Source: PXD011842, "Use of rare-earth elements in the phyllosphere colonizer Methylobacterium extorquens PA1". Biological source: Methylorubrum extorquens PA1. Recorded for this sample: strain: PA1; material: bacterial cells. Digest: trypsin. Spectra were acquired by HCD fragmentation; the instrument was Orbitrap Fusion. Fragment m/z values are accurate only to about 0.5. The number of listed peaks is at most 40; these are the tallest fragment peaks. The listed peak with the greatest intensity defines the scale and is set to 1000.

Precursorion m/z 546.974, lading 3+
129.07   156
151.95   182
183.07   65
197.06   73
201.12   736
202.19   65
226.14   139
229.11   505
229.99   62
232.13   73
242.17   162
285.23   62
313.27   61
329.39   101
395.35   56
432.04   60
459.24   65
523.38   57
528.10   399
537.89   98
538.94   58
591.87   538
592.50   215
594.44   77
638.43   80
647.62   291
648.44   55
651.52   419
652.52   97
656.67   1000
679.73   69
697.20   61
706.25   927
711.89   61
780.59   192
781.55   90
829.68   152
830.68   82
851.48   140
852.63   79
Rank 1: DLVEGAPKPVKEGATK
Posterior probability: 90%
Mods: none | Molecular formula: C72H123N19O24 | Share of listed intensity explained: 61% | Taxon: Methylorubrum extorquens | Order taken from the database: D1-L2, G5-A6, P7-K8, P9-K16
Peak identities: y1-H2O = 129.07; a2 = 201.12; b2 = 229.11; y10^2+ = 528.10; y12^2+ = 591.87; y13-H2O^2+ = 647.62; y13^2+ = 656.67; y14^2+ = 706.25; y8 = 829.68; y8 isotope = 830.68